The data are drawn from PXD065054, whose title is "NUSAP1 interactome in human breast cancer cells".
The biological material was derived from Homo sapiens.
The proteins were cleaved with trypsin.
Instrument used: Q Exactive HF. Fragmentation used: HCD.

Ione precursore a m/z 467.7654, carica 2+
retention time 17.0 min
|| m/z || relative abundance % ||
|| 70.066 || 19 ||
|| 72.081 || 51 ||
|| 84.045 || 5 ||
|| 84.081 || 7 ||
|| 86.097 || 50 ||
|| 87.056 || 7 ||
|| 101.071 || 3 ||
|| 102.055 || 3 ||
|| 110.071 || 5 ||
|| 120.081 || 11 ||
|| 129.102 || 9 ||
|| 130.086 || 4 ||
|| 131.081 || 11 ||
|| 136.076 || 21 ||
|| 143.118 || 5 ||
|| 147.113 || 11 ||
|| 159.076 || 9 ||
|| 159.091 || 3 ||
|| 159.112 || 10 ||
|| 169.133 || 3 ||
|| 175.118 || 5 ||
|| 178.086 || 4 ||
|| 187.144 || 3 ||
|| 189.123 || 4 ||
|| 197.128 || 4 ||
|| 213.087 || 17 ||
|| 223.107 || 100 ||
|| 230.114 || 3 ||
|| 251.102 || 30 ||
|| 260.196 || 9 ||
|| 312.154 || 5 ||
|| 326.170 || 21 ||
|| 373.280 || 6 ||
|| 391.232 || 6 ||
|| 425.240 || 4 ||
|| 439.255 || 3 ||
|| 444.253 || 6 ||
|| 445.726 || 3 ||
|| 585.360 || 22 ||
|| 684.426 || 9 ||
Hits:
1) SYVPDILK [98%]
Mods: none; Molecular formula: C44H71N9O13; Calculated mass: 933.5171 Da; Precursor error: -0.9 ppm; Intensity explained: 79%; Backbone bonds with an ion: 5 of 7; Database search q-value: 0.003; Protein: WD repeat-containing protein 3 (WDR3, Q9UNX4); Location: 830-837; Measured neutral mass: 933.516 Da; Order taken from the database: S1-Y2, P4-D5
Marked peaks:
a2	223.107
imm V	72.081
imm L/I	86.097
b2	251.102
y5	585.360
int PDI	326.170
imm Y	136.076
imm P	70.066
int PD	213.087
y1	147.113
y6	684.426
y2	260.196
y1-H2O	129.102
imm K-NH3	84.081
y3	373.280
int VPD	312.154
y1-NH3	130.086
int VP	197.128
int VPDI	425.240
int PDIL	439.255
int VP-CO	169.133